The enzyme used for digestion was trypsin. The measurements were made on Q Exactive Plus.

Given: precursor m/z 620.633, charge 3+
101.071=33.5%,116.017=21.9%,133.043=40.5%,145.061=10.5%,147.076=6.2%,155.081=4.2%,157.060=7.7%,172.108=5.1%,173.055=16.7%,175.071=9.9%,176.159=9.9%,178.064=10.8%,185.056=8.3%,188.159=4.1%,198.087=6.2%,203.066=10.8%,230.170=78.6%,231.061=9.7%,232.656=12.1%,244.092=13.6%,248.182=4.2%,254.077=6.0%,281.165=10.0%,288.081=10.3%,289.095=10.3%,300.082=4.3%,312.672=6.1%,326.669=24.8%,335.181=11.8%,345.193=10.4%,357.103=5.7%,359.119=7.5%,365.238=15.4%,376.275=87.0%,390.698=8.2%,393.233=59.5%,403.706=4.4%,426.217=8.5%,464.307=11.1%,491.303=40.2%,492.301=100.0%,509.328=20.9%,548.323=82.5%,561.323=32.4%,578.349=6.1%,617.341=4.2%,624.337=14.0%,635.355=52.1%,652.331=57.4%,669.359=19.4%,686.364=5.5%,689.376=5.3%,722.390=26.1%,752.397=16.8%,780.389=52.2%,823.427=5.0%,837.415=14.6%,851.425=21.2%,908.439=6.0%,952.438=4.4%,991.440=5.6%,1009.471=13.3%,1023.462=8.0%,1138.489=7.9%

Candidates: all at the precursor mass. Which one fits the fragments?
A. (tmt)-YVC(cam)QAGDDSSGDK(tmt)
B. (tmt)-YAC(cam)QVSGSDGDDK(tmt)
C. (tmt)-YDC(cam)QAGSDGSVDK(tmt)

Answer: A

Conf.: 99%
Ion assignments: 376.275 is y1 | 491.303 is y2 | 548.323 is y3 | 635.355 is y4 | 722.390 is y5 | 837.415 is y6 | 952.438 is y7 | 1009.471 is y8 | 393.233 is b1 | 492.301 is b2 | 652.331 is b3 | 780.389 is b4 | 851.425 is b5 | 908.439 is b6 | 1023.462 is b7 | 1138.489 is b8 | 617.341 is y4-H2O | 991.440 is y8-H2O | 365.238 is a1 | 464.307 is a2 | 624.337 is a3 | 752.397 is a4 | 823.427 is a5 | 145.061 is int SG | 147.076 is int SS-CO | 157.060 is int SS-H2O | 173.055 is int GD | 175.071 is int SS | 185.056 is int DS-H2O | 203.066 is int DS | 231.061 is int DD | 244.092 is int AGD | 288.081 is int GDD | 289.095 is int C(cam)Q | 359.119 is int AGDD | 101.071 is Q immonium | 133.043 is C(cam) immonium | 230.170 is intact tag